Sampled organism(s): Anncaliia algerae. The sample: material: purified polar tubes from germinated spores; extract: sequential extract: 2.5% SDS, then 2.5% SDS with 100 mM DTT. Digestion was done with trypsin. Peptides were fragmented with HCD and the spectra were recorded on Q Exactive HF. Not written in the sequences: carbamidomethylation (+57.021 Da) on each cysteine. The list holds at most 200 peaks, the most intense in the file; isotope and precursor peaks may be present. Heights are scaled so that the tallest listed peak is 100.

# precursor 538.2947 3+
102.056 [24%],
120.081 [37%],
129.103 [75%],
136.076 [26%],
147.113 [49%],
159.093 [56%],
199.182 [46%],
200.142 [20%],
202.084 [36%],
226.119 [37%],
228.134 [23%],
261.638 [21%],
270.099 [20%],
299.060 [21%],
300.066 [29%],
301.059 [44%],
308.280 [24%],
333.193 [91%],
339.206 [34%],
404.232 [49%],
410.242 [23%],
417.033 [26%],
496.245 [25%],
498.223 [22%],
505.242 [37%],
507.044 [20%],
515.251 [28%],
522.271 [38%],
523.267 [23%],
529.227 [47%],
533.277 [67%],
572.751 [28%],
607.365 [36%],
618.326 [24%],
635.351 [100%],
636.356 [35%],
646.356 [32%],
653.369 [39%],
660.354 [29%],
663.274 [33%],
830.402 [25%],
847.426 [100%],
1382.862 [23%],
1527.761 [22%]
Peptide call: EGKPQLLSNIEAWK - 0.99
Formula: C73H117N19O22
Calculated monoisotopic mass: 1611.8621 Da
Intensity explained: 58%
Bonds covered: 7 of 13
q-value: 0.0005
From protein: CCT-eta (H312_02070, A0A059F060)
Position in protein: 12-25
Species: Anncaliia algerae
Neutral mass: 1611.862 Da
Assignments: 147.113 -> y_1 | 333.193 -> y_2 | 404.232 -> y_3 | 533.277 -> y_4 | 646.356 -> y_5 | 847.426 -> y_7 | 653.369 -> b_6 | 129.103 -> y_1-H2O | 515.251 -> y_4-H2O | 830.402 -> y_7-NH3 | 522.271 -> b_5-H2O | 261.638 -> b_5-H2O++ | 635.351 -> b_6-H2O | 102.056 -> a_1 | 202.084 -> internal SN | 226.119 -> internal PQ | 228.134 -> internal NI | 339.206 -> internal PQL | 159.093 -> W immonium | 636.356 -> b_6-H2O isotope